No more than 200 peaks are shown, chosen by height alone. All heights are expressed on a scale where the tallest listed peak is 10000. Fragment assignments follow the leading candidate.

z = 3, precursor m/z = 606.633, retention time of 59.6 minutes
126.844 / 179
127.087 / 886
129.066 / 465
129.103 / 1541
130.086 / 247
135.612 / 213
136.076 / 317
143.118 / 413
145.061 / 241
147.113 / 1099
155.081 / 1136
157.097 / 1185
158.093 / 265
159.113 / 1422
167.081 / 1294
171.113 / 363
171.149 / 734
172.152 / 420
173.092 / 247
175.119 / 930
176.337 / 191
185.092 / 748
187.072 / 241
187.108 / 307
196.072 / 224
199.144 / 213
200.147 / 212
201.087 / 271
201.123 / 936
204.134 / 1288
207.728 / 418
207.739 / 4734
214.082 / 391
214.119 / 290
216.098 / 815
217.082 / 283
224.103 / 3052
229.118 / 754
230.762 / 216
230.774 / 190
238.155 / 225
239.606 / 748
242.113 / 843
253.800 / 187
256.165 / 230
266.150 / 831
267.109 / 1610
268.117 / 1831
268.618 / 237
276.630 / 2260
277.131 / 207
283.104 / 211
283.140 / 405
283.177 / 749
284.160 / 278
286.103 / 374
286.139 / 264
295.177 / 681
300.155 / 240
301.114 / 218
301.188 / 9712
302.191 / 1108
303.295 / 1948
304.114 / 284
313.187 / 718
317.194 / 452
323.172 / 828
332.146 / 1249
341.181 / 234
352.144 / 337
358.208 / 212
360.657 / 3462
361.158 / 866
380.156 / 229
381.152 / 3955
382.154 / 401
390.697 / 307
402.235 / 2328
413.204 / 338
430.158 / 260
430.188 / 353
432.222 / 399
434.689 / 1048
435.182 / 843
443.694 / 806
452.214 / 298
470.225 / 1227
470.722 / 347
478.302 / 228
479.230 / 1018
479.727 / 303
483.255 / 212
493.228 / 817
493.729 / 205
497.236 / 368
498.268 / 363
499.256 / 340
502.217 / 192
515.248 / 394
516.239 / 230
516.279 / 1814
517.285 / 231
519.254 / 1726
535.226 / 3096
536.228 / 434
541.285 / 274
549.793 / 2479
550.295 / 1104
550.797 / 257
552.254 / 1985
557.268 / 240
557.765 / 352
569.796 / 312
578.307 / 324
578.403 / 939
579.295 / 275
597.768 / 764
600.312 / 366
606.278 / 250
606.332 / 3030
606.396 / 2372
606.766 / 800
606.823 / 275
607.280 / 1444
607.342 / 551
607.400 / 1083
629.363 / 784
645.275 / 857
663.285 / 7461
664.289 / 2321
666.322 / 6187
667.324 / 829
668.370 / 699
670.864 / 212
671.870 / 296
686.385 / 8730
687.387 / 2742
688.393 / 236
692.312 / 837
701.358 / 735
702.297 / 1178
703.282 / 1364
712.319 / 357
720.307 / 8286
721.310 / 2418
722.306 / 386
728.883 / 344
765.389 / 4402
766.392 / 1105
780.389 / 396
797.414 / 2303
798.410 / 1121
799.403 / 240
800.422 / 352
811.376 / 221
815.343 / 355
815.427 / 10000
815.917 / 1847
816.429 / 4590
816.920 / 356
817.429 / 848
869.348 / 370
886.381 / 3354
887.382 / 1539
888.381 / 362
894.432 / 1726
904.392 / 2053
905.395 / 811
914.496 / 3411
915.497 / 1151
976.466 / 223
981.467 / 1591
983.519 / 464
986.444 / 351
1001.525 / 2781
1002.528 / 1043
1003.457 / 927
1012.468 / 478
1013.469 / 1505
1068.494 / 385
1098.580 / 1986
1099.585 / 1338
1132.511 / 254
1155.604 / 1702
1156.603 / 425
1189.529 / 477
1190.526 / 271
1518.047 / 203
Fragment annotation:
147.11,y1 +K
204.13,y2 +G
301.19,y3 +P
402.24,y4 +T
516.28,y5 +N
629.36,y6 +L
686.39,y7 +G
815.43,y8 +E
914.50,y9 +V
1001.53,y10 +S
1098.58,y11 +P
549.79,y11 2+
1155.60,y12 +G
578.31,y12 2+
267.11,b2 +HE
381.15,b4 +GG
239.61,b5 2+ +P
535.23,b6 +G
268.12,b6 2+
663.29,b7 +Q
332.15,b7 2+
720.31,b8 +G
360.66,b8 2+
904.39,b10 +PS
1003.46,b11 +V
1132.51,b12 +E
1189.53,b13 +G
129.10,y1-H2O
130.09,y1-NH3
187.11,y2-NH3
283.18,y3-H2O
284.16,y3-NH3
498.27,y5-H2O
499.26,y5-NH3
668.37,y7-H2O
797.41,y8-H2O
983.52,y10-H2O
541.29,y11-NH3 2+
569.80,y12-NH3 2+
645.28,b7-H2O
702.30,b8-H2O
703.28,b8-NH3
352.14,b8-NH3 2+
886.38,b10-H2O
443.69,b10-H2O 2+
493.23,b11-H2O 2+
692.31,a8
127.09,int(GP-CO)
143.12,int(GL-CO)
155.08,int(GP)
157.10,int(PS-CO)
167.08,int(PS-H2O)
171.11,int(GL)
185.09,int(PS)
187.07,int(EG)
201.12,int(VE-CO)
216.10,int(NT)
224.10,int(GPS-H2O)
229.12,int(VE)
242.11,int(GPS)
283.14,int(PGQ)
286.14,int(VEG)
300.16,int(EGL)
341.18,int(GPSV)
413.20,int(PSVE)
470.23,int(PSVEG)
268.62,b6 2+ 13C
302.19,y3 13C
361.16,b8 2+ 13C
382.15,b4 13C
493.73,b11-H2O 2+ 13C
517.29,y5 13C
536.23,b6 13C
550.30,y11 2+ 13C
550.80,y11 2+ 13C2
664.29,b7 13C
687.39,y7 13C
688.39,y7 13C2
721.31,b8 13C
816.43,y8 13C
817.43,y8 13C2
887.38,b10-H2O 13C
888.38,b10-H2O 13C2
905.40,b10 13C
915.50,y9 13C
1002.53,y10 13C
1099.59,y11 13C
1156.60,y12 13C
1190.53,b13 13C
Proposed peptide: HEGGPGQGPSVEGLNTPGK
Confidence in the match: confident
Intensity explained: 66%; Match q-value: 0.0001; From protein: ADP-ribosylation factor GTPase-activating protein 3 (Arfgap3, Q9D8S3); Residues: 187-205; Precursor neutral mass: 1816.877 Da; Residues whose order the peaks leave open: H1-E2

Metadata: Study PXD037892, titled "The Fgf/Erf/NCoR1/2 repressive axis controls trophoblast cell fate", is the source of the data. organism=Mus musculus. Sample conditions: strain: TSGFP trophoblast stem cell line; material: trophoblast stem cells; genotype: Tbl1x-3xFlag overexpression; treatment: PD0325901; dose: 3 µM; extract: anti-FLAG co-immunoprecipitation of nuclear extract, on-bead digest; method: Q Exactive HF. The sample was digested using trypsin. The data were collected using HCD fragmentation.